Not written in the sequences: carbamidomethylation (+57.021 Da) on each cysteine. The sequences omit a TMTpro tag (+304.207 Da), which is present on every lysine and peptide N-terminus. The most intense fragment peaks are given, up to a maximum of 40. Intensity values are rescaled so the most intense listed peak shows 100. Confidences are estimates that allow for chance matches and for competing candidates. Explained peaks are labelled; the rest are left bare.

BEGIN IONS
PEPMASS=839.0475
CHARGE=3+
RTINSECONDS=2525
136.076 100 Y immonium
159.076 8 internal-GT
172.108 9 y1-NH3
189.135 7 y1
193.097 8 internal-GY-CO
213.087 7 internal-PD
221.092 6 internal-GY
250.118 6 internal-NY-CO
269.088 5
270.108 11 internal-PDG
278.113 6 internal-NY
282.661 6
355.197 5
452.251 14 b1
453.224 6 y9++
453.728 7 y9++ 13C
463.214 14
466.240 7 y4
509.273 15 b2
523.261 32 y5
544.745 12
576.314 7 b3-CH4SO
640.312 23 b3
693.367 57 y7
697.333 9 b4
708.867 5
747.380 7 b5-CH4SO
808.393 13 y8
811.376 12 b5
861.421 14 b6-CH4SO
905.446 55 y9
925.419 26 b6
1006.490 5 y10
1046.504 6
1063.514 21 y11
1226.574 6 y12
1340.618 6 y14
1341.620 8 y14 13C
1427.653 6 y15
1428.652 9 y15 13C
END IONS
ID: M[Oxidation]GMGNNYSGGYGTPDGLGGYGR[Methyl] [0.90]
Modifications: oxidation on M1 and methylation on R22
Monoisotopic mass: 2514.1228 Da
Intensity explained: 91%
Cleavages seen: 17 of 21

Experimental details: The sample was taken from Homo sapiens. The sample: material: cells. The digest was prepared with trypsin. Note that fragmentation was by HCD.